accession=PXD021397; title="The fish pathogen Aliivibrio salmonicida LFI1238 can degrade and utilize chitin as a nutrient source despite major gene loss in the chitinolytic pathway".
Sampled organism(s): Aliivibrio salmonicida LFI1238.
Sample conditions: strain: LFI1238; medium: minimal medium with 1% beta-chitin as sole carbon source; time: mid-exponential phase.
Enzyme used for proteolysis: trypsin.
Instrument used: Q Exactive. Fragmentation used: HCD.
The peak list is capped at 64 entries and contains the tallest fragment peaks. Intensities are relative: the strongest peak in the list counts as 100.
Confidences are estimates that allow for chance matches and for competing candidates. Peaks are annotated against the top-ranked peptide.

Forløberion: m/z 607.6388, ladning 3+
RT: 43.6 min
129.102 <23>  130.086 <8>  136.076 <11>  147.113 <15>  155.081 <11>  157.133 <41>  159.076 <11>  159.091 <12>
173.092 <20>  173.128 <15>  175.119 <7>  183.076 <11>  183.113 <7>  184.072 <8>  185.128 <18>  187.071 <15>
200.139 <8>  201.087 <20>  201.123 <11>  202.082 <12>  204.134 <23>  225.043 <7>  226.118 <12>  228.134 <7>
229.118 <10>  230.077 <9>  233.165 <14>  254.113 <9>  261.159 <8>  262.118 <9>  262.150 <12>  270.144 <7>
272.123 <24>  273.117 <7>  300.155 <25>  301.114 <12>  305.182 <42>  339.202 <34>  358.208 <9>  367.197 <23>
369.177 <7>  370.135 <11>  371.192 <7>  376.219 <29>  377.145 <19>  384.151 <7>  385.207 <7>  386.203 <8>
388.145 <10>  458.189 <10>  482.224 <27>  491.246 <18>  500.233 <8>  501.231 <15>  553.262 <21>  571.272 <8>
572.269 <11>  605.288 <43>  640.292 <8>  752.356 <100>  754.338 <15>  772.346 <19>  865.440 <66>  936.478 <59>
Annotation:
y1 +K 147.113
y2 +G 204.134
y3 +T 305.182
y4 +A 376.219
y5 +D 491.246
y6 +N 605.288
y7 +F 752.356
y8 +I 865.440
y9 +A 936.478
b2 +EA 201.087
b3 +A 272.123
b4 +I 385.207
b5 +D 500.233
b6 +A 571.272
b8 +SN 772.346
y1-H2O 129.102
y1-NH3 130.086
y4-H2O 358.208
b2-H2O 183.076
b3-H2O 254.113
b4-H2O 367.197
b5-H2O 482.224
b6-H2O 553.262
b7-H2O 640.292
b8-H2O 754.338
a2 173.092
int. AI-CO 157.133
int. AS 159.076
int. SN-H2O 184.072
int. AI 185.128
int. DA 187.071
int. NI-CO 200.139
int. ID-CO 201.123
int. SN 202.082
int. NI 228.134
int. ID 229.118
int. ND 230.077
int. IF-CO 233.165
int. IF 261.159
int. FN 262.118
int. ASN 273.117
int. AID 300.155
int. NDA 301.114
int. AAID 371.192
int. FND 377.145
int. ASNI 386.203
int. DASN 388.145
Potential peptides:
  EAAIDASNIAIFNDATGK, probability 99%
Modifications: none | Elemental formula: C78H125N21O29 | Theoretical neutral mass: 1819.8952 Da | Mass error: -0.3 ppm | Bonds covered: 15 of 17 | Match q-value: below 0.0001